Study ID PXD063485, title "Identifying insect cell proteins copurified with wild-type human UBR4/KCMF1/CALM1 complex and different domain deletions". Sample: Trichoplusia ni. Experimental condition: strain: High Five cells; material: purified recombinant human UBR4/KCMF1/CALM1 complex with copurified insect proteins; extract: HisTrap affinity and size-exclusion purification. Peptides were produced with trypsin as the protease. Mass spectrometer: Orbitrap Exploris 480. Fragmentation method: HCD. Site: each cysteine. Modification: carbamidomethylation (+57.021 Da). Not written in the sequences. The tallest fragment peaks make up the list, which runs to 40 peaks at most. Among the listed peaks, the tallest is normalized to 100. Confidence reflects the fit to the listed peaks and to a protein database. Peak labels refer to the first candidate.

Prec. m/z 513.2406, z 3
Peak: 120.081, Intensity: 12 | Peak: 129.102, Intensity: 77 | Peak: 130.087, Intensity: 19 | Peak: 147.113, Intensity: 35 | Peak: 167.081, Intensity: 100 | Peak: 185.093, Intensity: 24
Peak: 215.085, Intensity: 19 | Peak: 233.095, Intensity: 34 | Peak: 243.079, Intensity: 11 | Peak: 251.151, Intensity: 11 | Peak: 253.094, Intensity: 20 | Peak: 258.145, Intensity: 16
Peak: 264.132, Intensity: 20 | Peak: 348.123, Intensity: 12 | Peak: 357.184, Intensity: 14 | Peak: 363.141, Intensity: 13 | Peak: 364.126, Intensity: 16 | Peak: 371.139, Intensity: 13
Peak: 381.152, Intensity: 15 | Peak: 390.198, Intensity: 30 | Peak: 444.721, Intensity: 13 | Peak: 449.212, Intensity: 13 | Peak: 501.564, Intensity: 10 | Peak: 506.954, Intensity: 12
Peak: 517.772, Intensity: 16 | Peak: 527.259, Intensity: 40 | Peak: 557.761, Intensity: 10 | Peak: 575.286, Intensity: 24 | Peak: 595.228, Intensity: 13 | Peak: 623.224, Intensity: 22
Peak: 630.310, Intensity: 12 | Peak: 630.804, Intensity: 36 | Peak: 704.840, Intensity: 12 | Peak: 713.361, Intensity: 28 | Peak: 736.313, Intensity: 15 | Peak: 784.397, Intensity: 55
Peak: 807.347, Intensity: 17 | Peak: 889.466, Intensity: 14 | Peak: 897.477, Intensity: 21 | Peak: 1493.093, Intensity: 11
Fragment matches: 147.113 -> y1 +K; 390.198 -> y3 +NE; 527.259 -> y4 +H; 264.132 -> y4++; 713.361 -> y6 +SV; 357.184 -> y6++; 784.397 -> y7 +A; 897.477 -> y8 +L; 517.772 -> y9++ +H; 575.286 -> y10++ +D; 704.840 -> y12++ +MQ; 129.102 -> y1-H2O; 130.087 -> y1-NH3; 258.145 -> y2-H2O; 630.310 -> y11-H2O++; 630.804 -> y11-NH3++; 243.079 -> b2-H2O; 371.139 -> b3-H2O; 623.224 -> b5-H2O; 736.313 -> b6-H2O; 807.347 -> b7-H2O; 233.095 -> a2; 251.151 -> int(HL); 253.094 -> int(DH); 381.152 -> int(QDH)
Best match: EMQDHLASVHNEK
Confidence in the match: 0.99
Mods: none; Theoretical neutral mass: 1536.6991 Da; Precursor error: +0.6 ppm; Share of listed intensity explained: 68%; Protein match: Zinc finger protein 91-like (LOC113507241, A0A7E5X0B4); Protein positions: 1162-1174; Neutral mass: 1536.700 Da